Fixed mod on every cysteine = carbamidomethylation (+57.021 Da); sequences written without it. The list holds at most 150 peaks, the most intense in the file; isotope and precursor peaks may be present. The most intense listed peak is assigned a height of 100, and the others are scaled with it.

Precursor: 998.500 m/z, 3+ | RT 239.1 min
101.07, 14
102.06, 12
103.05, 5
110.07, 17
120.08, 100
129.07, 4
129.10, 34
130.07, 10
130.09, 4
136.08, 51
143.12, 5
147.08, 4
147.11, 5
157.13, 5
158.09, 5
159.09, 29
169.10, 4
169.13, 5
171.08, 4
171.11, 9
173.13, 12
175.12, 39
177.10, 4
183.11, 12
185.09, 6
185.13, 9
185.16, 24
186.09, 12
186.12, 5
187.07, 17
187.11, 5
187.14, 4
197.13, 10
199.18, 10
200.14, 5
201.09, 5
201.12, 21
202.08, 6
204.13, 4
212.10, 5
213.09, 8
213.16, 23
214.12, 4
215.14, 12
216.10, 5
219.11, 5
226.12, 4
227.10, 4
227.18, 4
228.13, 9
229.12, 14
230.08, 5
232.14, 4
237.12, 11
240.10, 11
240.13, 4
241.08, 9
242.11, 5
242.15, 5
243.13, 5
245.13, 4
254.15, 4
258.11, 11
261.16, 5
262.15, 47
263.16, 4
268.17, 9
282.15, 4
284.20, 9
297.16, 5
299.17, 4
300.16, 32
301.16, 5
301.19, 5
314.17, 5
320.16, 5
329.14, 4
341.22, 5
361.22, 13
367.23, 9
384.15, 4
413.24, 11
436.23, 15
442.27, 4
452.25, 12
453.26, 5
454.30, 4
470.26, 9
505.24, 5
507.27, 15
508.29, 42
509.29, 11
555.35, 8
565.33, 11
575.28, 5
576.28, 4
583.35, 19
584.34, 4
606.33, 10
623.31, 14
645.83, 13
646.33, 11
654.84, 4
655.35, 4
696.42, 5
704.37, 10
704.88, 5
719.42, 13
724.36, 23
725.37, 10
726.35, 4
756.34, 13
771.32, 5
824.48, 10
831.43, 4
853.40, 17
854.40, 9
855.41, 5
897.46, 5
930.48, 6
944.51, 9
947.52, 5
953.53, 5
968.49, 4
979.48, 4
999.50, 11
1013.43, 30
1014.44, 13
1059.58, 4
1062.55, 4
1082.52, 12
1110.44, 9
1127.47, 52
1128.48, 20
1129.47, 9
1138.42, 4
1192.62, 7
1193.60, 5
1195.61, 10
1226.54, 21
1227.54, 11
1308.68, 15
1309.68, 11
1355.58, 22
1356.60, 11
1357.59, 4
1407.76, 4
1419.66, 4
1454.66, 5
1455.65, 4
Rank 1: EGLIGLLQEGNTTVLVEVNCETDFVSR via the M+1 peak (highly likely, 85%); or EGLIGLLQEGN[Deamidated]TTVLVEVNCETDFVSR (less likely, 5%)
The extra dalton could be deamidation or an isotope peak.
Modified residues: only the fixed ones | Elemental formula: C128H210N34O46S | Calculated mass: 2991.4859 Da | Share of listed intensity explained: 57% | Measured neutral mass: 2992.478 Da (M+1 peak) | Order taken from the database: E1-G2, G10-L15
Fragment annotation under the best match: 175.12 [y1 +R], 262.15 [y2 +S], 361.22 [y3 +V], 508.29 [y4 +F], 623.31 [y5 +D], 724.36 [y6 +T], 853.40 [y7 +E], 1013.43 [y8 +C], 1127.47 [y9 +N], 1226.54 [y10 +V], 1355.58 [y11 +E], 1454.66 [y12 +V], 187.07 [b2 +EG], 300.16 [b3 +L], 413.24 [b4 +I], 470.26 [b5 +G], 583.35 [b6 +L], 696.42 [b7 +L], 824.48 [b8 +Q], 953.53 [b9 +E], 158.09 [y1-NH3], 245.13 [y2-NH3], 1110.44 [y9-NH3], 282.15 [b3-H2O], 452.25 [b5-H2O], 565.33 [b6-H2O], 1308.68 [b13-H2O], 1407.76 [b14-H2O], 102.06 [a1], 555.35 [a6], 143.12 [int GL-CO], 169.10 [int VS-H2O], 171.11 [int GL], 173.13 [int TV-CO], 183.11 [int TV-H2O], 185.16 [int VL-CO], 186.12 [int VN-CO], 187.11 [int VS], 199.18 [int LI-CO], 201.12 [int TV], 213.16 [int VL], 214.12 [int VN], 216.10 [int NT], 227.18 [int LI], 229.12 [int VE], 240.10 [int QE-H2O], 242.15 [int LQ], 258.11 [int QE], 284.20 [int GLI], 341.22 [int GLIG], 101.07 [imm Q], 120.08 [imm F], 263.16 [y2 13C], 301.16 [b3 13C], 453.26 [b5-H2O 13C], 509.29 [y4 13C], 725.37 [y6 13C], 854.40 [y7 13C], 1128.48 [y9 13C], 1227.54 [y10 13C], 1309.68 [b13-H2O 13C]

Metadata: Sample from Homo sapiens. Sample conditions: strain: ZR-75-1; material: cultured breast cancer cells; health: breast carcinoma cell line; method: label-free LC-MS/MS, Q Exactive. Peptides were produced with trypsin as the protease. Fragmentation | HCD.